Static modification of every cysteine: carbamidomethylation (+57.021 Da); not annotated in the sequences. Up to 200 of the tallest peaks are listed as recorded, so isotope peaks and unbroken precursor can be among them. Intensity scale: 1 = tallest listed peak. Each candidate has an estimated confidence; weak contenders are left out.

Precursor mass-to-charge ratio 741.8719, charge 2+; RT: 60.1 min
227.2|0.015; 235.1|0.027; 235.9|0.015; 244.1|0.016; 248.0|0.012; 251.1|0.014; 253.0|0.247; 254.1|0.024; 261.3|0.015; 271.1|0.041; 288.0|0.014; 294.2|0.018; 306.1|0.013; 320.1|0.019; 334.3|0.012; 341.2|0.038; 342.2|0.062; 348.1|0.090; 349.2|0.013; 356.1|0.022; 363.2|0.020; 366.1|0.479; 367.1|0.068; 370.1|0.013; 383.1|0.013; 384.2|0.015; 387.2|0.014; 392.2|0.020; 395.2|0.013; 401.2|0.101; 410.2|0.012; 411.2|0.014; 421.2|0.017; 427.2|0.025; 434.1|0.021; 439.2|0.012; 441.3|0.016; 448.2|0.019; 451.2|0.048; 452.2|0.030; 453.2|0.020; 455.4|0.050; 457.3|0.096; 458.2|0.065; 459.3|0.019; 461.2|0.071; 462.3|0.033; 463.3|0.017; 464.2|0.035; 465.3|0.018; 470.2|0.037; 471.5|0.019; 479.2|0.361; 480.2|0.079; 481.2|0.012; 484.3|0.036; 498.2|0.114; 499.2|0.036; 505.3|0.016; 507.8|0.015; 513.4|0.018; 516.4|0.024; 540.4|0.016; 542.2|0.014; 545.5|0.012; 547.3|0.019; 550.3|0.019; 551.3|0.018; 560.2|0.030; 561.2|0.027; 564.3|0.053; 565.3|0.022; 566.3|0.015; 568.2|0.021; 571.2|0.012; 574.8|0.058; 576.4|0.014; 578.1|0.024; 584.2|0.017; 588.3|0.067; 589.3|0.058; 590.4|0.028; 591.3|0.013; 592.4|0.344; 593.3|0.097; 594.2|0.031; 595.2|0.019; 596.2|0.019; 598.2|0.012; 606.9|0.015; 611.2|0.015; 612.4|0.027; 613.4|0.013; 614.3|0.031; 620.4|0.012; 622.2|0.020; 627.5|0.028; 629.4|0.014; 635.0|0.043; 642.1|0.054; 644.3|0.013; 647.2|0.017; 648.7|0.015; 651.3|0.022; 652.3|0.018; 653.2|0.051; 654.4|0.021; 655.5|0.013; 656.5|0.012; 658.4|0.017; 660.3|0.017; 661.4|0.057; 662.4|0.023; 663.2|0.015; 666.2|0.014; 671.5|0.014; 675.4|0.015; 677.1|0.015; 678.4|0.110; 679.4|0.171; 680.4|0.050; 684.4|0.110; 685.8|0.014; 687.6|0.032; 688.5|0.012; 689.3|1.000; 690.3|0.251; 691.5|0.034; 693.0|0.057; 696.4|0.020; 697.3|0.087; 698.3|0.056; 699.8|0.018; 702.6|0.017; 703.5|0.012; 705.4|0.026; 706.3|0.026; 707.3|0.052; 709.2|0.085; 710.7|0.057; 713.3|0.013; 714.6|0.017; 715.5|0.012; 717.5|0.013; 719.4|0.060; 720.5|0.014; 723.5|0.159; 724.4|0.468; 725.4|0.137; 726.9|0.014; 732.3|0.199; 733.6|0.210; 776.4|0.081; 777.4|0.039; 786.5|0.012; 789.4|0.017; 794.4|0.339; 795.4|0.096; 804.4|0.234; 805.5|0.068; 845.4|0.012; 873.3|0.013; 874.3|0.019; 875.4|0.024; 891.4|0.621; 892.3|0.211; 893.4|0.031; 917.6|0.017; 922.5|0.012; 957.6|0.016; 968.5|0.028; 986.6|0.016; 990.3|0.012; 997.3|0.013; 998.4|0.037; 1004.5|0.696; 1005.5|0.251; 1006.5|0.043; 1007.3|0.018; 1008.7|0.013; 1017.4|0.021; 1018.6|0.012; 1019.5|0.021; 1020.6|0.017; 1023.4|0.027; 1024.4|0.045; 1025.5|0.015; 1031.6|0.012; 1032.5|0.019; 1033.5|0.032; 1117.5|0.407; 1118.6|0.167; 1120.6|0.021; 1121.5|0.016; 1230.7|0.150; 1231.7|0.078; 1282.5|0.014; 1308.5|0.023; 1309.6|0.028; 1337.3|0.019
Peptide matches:
1) DHLILSDPQTGMR, probability 99%
Calculated monoisotopic mass: 1481.7297 Da
Precursor mass error: -0.3 ppm
Matched intensity: 58%
Cleavages seen: 10 of 12
From protein: Spore germination protein Q (HNR31_001189, A0A7W0BZS3)
Protein positions: 129-141
Precursor neutral mass: 1481.729 Da
Labelled peaks: 235.1 = b2-H2O; 253.0 = b2; 348.1 = b3-H2O; 363.2 = y3; 366.1 = b3; 367.1 = b3+i; 451.2 = a4; 461.2 = b4-H2O; 464.2 = y4; 479.2 = b4; 480.2 = b4+i; 564.3 = a5; 592.4 = b5 or y5; 661.4 = b6-H2O; 662.4 = b6-H2O+i; 679.4 = b6; 680.4 = b6+i; 684.4 = y12²⁺; 689.3 = y6; 690.3 = y6+i; 776.4 = b7-H2O; 777.4 = b7-H2O+i; 794.4 = b7; 795.4 = b7+i; 804.4 = y7; 805.5 = y7+i; 891.4 = y8; 892.3 = y8+i; 1004.5 = y9; 1005.5 = y9+i; 1019.5 = b9; 1020.6 = b9+i; 1117.5 = y10; 1118.6 = y10+i; 1120.6 = b10; 1121.5 = b10+i; 1230.7 = y11; 1231.7 = y11+i; 1308.5 = b12

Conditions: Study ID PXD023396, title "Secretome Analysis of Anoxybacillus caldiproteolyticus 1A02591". Organism(s): Thermaerobacillus caldiproteolyticus. Protease used: trypsin. Fragmentation was carried out by CID, with LTQ Orbitrap Elite as the instrument. Fragment masses are of low resolution, good to about 0.5 m/z.